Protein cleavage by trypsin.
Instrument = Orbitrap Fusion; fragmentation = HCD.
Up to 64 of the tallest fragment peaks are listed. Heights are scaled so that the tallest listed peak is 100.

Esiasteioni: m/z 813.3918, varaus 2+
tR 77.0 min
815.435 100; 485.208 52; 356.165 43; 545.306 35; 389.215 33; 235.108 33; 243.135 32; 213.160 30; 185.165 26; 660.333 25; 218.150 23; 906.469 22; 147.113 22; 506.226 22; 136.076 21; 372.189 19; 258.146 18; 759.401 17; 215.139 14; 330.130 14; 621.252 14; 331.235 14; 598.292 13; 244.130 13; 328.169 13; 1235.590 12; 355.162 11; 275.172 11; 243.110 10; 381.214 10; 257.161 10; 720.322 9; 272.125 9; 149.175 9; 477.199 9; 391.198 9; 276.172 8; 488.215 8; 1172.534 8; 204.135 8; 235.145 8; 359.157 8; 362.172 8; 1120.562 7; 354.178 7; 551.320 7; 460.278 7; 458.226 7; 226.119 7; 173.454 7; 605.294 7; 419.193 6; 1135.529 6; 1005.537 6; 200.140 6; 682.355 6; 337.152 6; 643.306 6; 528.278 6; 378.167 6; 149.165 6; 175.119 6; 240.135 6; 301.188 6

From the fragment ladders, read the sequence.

The precursor ion at m/z 813.3918 carries charge 2+, so its neutral mass is 1624.769 Da.

Beginning at water plus a proton (19.018), read the y ions from the C-terminus:
y1 147.113: +128.095 = K
y2 275.172: +128.059 = Q
y3 389.215: +114.043 = N
y 545.306: +156.091 = a gap consistent with R, or G + V
y 660.333: +115.027 = maybe D
y 759.401: +99.068 = V
y 906.469: +147.068 = F
y 1005.537: +99.068 = V
y 1120.562: +115.025 = D
y 1235.590: +115.028 = D
Gap between the last y ion and the whole peptide (MH+): 390.19 = an open gap

b ions, from the N-terminus, starting at a proton (1.007):
b 391.198: +390.191 = an open gap
b 506.226: +115.028 = D
b 621.252: +115.026 = D
b 720.322: +99.070 = V

Combined: {390.191}DDVFV{115.027}{156.091}NQK. These steps give only the mass of each gap.

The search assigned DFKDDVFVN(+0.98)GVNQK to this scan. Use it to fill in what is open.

390.191 = DFK (calculated 390.190)
115.027 = N(+0.98) (calculated 115.027)
156.091 = GV (calculated 156.090)
Its calculated mass is 1624.773 Da, and the precursor gives 1624.769.

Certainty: very high, 98%
Fragment matches:
| m/z | ion |
|---|---|
| 545.31 | y5 |
| 389.22 | y3 |
| 235.11 | a2 |
| 660.33 | y6 |
| 906.47 | y8 |
| 147.11 | y1 |
| 506.23 | b4 |
| 372.19 | y3-NH3 |
| 258.15 | y2-NH3 |
| 759.40 | y7 |
| 330.13 | internal-DDV |
| 621.25 | b5 |
| 1235.59 | y11 |
| 275.17 | y2 |
| 257.16 | y2-H2O |
| 720.32 | b6 |
| 272.13 | internal-VN(+0.98)G |
| 477.20 | internal-DDVF |
| 391.20 | b3 |
| 488.22 | b4-H2O |
| 359.16 | internal-KDD |
| 362.17 | internal-DVF |
| 1120.56 | y10 |
| 458.23 | internal-KDDV |
| 419.19 | internal-FVN(+0.98)G |
| 1005.54 | y9 |
| 643.31 | y6-NH3 |
| 528.28 | y5-NH3 |